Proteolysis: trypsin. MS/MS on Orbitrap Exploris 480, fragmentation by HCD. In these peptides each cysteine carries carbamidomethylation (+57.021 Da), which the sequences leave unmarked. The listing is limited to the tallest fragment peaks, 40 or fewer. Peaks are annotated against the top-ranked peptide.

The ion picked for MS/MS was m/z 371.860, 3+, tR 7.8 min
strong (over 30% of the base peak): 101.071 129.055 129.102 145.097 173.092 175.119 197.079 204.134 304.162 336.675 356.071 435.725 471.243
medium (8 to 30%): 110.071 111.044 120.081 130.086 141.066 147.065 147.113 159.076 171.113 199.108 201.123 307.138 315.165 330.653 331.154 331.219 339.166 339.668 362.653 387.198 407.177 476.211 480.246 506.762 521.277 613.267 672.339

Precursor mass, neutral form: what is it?
By the relation M = (m/z − 1.00728) × 3, M is 1112.558 Da.

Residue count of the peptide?
Residues: 10.

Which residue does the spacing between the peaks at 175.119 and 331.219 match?
It works out to 156.100, which fits arginine (R) (residue mass 156.101).

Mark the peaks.
  145.097 a2
  171.113 PT-CO internal
  173.092 b2
  175.119 y1
  199.108 PT internal
  331.219 y2
  336.675 y5(2+)
  387.198 y6(2+)
  435.725 y7(2+)
  471.243 y8(2+)
  506.762 y9(2+)
  521.277 b6-H2O
  672.339 y5

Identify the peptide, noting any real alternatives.
1. TAAPTPEDRR (prob. 99%)

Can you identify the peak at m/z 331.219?
m/z 331.219, ion y2, the last 2 residues (RR), charge 1+.

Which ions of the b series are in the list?
b2.

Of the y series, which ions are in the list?
y1, y2, y5, y6, y7, y8 and y9.